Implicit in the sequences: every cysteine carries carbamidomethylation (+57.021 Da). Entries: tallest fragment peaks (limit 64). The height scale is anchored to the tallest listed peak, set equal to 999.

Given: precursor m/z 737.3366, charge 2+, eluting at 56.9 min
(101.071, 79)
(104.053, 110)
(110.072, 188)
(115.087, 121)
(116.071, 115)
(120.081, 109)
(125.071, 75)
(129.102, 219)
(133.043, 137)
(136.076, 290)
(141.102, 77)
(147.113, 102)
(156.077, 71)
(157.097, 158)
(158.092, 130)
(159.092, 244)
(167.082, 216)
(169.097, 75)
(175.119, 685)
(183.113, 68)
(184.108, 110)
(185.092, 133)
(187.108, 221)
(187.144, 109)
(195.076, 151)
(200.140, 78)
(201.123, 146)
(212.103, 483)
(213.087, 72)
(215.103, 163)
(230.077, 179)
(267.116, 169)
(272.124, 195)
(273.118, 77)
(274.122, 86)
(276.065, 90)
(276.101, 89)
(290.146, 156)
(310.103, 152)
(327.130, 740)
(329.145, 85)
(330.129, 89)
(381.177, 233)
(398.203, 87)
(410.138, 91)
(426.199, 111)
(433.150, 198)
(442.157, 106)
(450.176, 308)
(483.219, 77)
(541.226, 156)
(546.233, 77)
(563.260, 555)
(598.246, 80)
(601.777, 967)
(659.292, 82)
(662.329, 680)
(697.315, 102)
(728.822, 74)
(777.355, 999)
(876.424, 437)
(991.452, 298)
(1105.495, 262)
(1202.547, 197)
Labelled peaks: y1 = 175.119 | y2 = 290.146 | y3 = 450.176 | y4 = 563.260 | y5 = 662.329 | y6 = 777.355 | y7 = 876.424 | y8 = 991.452 | y9 = 1105.495 | y10 = 1202.547 | y10++ = 601.777 | y11++ = 659.292 | b2 = 157.097 | b3 = 272.124 | b5 = 483.219 | b6 = 598.246 | b7 = 697.315 | y1-NH3 = 158.092 | y2-NH3 = 273.118 | y3-NH3 = 433.150 | y4-NH3 = 546.233 | a2 = 129.102 | prec-NH3++ = 728.822 | int PN-CO = 184.108 | int DP-CO = 185.092 | int DV-CO = 187.108 | int PN = 212.103 | int DP = 213.087 | int DV = 215.103 | int ND = 230.077 | int LC = 274.122 | int CD = 276.065 | int DPN = 327.130 | int NDV = 329.145 | int DVD = 330.129 | int PNDV = 426.199 | int DPND = 442.157 | int PNDVD = 541.226 | Imm-C(cam) = 133.043
Proposed sequence: VGDPNDVDVLCDR
Conf.: 0.99
Mods: only the fixed ones | Formula: C59H96N18O24S | Precursor error: +1.4 ppm | Precursor neutral mass: 1472.659 Da | Order not fixed by the main ion series: V1-G2

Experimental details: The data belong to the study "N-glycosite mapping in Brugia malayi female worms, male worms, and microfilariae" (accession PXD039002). The material is from Brugia malayi. Experimental condition: material: microfilariae; time: microfilariae; treatment: PNGase F deglycosylation in 18O water; extract: total tryptic peptides (no enrichment). The protein sample was treated with trypsin for digestion. Acquisition: HCD on Q Exactive.